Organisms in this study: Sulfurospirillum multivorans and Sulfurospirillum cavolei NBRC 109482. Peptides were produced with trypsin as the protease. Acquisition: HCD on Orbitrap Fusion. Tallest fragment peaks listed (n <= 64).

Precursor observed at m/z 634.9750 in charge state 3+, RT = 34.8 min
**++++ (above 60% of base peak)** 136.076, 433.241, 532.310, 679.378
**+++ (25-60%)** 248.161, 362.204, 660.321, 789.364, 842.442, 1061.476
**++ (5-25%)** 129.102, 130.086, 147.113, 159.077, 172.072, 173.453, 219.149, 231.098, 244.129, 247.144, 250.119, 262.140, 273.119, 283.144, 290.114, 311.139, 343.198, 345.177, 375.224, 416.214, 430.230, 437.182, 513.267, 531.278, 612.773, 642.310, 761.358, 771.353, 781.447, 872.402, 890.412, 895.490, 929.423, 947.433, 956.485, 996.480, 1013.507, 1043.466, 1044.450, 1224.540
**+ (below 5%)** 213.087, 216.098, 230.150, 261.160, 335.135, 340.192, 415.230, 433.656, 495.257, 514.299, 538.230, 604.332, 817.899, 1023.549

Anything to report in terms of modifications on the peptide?
None to report.

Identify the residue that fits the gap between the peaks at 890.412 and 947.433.
Gap of 57.021 observed, consistent with residue mass 57.021 for glycine (G).

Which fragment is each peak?
y1-H2O 129.102, y1-NH3 130.086, imm. Y 136.076, y1 147.113, TG internal 159.077, GN internal 172.072, TE-H2O internal 213.087, NT internal 216.098, FV-CO internal 219.149, y2-H2O 230.150, TE internal 231.098, b2 244.129, FV internal 247.144, y2 248.161, TGN internal 273.119, YF-CO internal 283.144, YF internal 311.139, GNY internal 335.135, y6 2+ 340.192, b3 343.198, y3-NH3 345.177, y3 362.204, y4-H2O 415.230, y4-NH3 416.214, b4 430.230, y4 433.241, b5-H2O 513.267, y5-H2O 514.299, b5 531.278, y5 532.310, b11 2+ 612.773, b6-H2O 642.310, b6 660.321, y6 679.378, b14 2+ 771.353, b7 789.364, y7 842.442, b8-H2O 872.402, b8 890.412, b9-H2O 929.423, b9 947.433, y8 956.485, y9-NH3 996.480, y9 1013.507, b10-H2O 1043.466, b10-NH3 1044.450, b10 1061.476, b11 1224.540

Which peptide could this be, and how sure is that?
1. KDVSTEETGNYFVANTK (0.99)

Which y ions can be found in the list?
y1, y2, y3, y4, y5, y6, y7, y8 and y9.

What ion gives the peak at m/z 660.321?
The signal at m/z 660.321 is annotated b6: the first 6 residues (KDVSTE), charge 1+.

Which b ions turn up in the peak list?
b2, b3, b4, b5, b6, b7, b8, b9, b10, b11 and b14.

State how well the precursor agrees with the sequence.
Taking 634.9742 as the calculated m/z, the error equals +1.3 ppm.